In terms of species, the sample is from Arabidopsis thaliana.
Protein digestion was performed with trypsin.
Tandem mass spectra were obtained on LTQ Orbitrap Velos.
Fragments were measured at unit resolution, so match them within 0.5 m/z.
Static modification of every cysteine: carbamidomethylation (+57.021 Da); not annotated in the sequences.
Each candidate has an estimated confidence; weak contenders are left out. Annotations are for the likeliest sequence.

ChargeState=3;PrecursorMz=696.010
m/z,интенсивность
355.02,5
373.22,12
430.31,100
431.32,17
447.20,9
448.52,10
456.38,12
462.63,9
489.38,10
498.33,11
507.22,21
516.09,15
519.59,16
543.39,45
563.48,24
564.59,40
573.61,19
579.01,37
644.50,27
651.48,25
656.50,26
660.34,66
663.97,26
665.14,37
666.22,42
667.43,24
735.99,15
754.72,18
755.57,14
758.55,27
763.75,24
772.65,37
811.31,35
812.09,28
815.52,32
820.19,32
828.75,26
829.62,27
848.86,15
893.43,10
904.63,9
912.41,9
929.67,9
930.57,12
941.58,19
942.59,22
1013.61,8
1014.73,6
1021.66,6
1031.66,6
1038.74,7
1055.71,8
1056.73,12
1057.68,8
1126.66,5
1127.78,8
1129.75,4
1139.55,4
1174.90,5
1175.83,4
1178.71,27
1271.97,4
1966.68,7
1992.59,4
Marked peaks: 373.22 = y3 +PTR | 430.31 = y4 +G | 543.39 = y5 +I | 644.50 = y6 +T | 758.55 = y8 +GG | 815.52 = y9 +G | 930.57 = y10 +N(+0.98) | 1031.66 = y11 +T | 573.61 = y12²⁺ +N | 941.58 = b9 | 1055.71 = b10 +N | 579.01 = b11²⁺ +T | 665.14 = b13²⁺ +N(+0.98)G | 772.65 = b16²⁺ +GGT | 1013.61 = y11-H2O | 564.59 = y12-H2O²⁺ | 519.59 = b10-H2O²⁺ | 1139.55 = b11-NH3 | 820.19 = b17-H2O²⁺ | 431.32 = y4 isotope | 1014.73 = y11-H2O isotope
Putative peptide: KLDENGNGLNTN(+0.98)GGGTIGPTR
Confidence in the match: fair
Could also be: KLDENGN(+0.98)GLNTNGGGTIGPTR (speculative); KLDEN(+0.98)GNGLNTNGGGTIGPTR (speculative)
The site of the modification is ambiguous.
Organism: Arabidopsis thaliana